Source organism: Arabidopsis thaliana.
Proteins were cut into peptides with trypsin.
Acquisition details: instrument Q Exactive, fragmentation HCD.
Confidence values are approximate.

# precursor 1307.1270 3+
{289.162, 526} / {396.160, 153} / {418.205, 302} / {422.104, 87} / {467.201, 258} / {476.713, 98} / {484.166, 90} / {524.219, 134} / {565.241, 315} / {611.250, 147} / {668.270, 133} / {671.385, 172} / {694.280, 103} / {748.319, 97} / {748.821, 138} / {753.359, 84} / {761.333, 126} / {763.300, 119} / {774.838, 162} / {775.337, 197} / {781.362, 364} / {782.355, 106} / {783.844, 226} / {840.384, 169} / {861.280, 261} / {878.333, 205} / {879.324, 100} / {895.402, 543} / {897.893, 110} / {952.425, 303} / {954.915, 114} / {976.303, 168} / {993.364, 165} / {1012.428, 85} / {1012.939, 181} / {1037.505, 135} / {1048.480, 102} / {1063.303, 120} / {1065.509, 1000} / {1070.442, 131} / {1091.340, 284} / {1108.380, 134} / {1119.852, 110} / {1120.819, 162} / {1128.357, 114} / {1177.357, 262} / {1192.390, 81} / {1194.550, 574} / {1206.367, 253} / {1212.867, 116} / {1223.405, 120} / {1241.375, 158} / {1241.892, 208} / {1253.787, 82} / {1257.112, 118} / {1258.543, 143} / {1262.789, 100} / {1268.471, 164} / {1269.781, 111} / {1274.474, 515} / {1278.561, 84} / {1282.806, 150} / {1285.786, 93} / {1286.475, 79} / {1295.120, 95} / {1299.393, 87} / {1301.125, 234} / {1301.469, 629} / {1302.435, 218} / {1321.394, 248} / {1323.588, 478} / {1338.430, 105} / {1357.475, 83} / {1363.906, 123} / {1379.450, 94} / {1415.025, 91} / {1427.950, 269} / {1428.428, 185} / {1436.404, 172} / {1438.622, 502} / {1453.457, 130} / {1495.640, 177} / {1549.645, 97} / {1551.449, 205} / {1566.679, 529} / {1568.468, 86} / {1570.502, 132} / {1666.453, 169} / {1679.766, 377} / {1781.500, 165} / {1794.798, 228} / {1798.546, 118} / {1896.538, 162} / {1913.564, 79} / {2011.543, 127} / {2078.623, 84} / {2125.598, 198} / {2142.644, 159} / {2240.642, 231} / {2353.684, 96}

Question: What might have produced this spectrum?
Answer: SGGGHAGSGLNGIEEDGALDNDDDDDDDDDDS(ph)EM(ox)ENR (99%)

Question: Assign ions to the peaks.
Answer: {"y(2)": 289.16, "y(3)": 418.21, "y(4)": 565.24, "y(5)": 694.28, "y(6)": 861.28, "y(7)": 976.30, "y(8)": 1091.34, "y(9)": 1206.37, "y(10)": 1321.39, "y(11)": 1436.40, "y(12)": 1551.45, "y(13)": 1666.45, "y(14)": 1781.50, "y(15)": 1896.54, "y(16)": 2011.54, "y(17)": 2125.60, "y(17)²⁺": 1063.30, "y(18)": 2240.64, "y(18)²⁺": 1120.82, "y(19)": 2353.68, "y(19)²⁺": 1177.36, "y(20)²⁺": 1212.87, "y(21)²⁺": 1241.38, "y(24)²⁺": 1427.95, "b(5)": 396.16, "b(6)": 467.20, "b(7)": 524.22, "b(8)": 611.25, "b(9)": 668.27, "b(10)": 781.36, "b(11)": 895.40, "b(12)": 952.43, "b(12)²⁺": 476.71, "b(13)": 1065.51, "b(14)": 1194.55, "b(15)": 1323.59, "b(16)": 1438.62, "b(17)": 1495.64, "b(17)²⁺": 748.32, "b(18)": 1566.68, "b(18)²⁺": 783.84, "b(19)": 1679.77, "b(19)²⁺": 840.38, "b(20)": 1794.80, "b(20)²⁺": 897.89, "b(21)²⁺": 954.92, "b(22)²⁺": 1012.43, "b(29)²⁺": 1415.03, "y(6)-H3PO4": 763.30, "y(7)-H3PO4": 878.33, "y(8)-H3PO4": 993.36, "y(9)-H3PO4": 1108.38, "y(10)-H3PO4": 1223.41, "y(11)-H3PO4": 1338.43, "y(12)-H3PO4": 1453.46, "y(13)-H3PO4": 1568.47, "y(15)-H3PO4": 1798.55, "y(16)-H3PO4": 1913.56, "y(18)-H3PO4": 2142.64, "y(19)-H3PO4²⁺": 1128.36, "y(21)-H3PO4²⁺": 1192.39, "b(13)-NH3": 1048.48, "b(18)-NH3": 1549.65, "b(18)-H2O²⁺": 774.84, "b(18)-NH3²⁺": 775.34, "a(10)": 753.36, "precursor-H3PO4³⁺": 1274.47, "precursor-H2O³⁺": 1301.13, "precursor-NH3³⁺": 1301.47, "b(17)²⁺ iso1": 748.82}

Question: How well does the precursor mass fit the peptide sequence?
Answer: The calculated value is m/z 1307.1298, and the resulting error is -2.1 ppm.